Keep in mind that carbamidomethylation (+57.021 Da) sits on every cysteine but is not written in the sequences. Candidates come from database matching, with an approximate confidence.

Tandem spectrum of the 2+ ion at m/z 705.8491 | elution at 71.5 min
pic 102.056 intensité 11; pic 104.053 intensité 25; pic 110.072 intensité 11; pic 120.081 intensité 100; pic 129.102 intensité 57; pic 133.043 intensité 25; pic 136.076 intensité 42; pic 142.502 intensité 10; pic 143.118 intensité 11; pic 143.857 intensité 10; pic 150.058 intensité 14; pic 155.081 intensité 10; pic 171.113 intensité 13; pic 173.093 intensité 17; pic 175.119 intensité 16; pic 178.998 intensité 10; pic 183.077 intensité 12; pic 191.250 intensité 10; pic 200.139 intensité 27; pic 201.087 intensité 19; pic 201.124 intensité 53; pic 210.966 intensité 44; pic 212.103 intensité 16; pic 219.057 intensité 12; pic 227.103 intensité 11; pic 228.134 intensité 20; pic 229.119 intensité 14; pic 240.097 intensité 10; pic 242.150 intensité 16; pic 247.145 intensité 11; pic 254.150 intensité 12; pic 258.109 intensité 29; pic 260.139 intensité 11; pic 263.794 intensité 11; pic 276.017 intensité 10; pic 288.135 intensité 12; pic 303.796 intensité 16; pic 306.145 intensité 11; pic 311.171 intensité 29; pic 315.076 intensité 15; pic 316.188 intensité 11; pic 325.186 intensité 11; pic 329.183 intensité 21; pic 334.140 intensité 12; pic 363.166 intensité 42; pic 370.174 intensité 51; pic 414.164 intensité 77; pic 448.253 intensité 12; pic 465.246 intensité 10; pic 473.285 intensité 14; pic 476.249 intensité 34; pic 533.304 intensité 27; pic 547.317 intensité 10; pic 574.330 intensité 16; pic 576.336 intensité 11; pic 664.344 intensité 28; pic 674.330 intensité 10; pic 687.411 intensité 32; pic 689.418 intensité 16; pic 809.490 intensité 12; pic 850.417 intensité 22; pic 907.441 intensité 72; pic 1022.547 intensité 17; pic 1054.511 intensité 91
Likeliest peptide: EAGVFGWMGTLSR (prob. 0.99)
PTMs: none | Calculated mass: 1409.6762 Da | Error: +5.3 ppm | Matched intensity: 34% | Bond coverage: 8 of 12 | From protein: Beta-parvin-like (LOC116288996, A0A6P8HGM1) | Residues: 31-43 | Precursor neutral mass: 1409.684 Da | Order taken from the database: E1-A2, G9-S12
Ion assignments: a1 = 102.056, immonium M = 104.053, immonium F = 120.081, a2 = 173.093, y1 = 175.119, b2-H2O = 183.077, b2 = 201.087, int AGV = 228.134, b3-H2O = 240.097, b3 = 258.109, y5 = 533.304, y6 = 664.344, y7 = 850.417, y8 = 907.441, y9 = 1054.511

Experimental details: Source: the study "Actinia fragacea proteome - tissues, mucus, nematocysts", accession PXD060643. Origin (species): Actinia fragacea. Experimental condition: extract: SDT buffer protein extract, trypsin digest. The peptides result from digestion with trypsin. Measured on Q Exactive HF (HCD).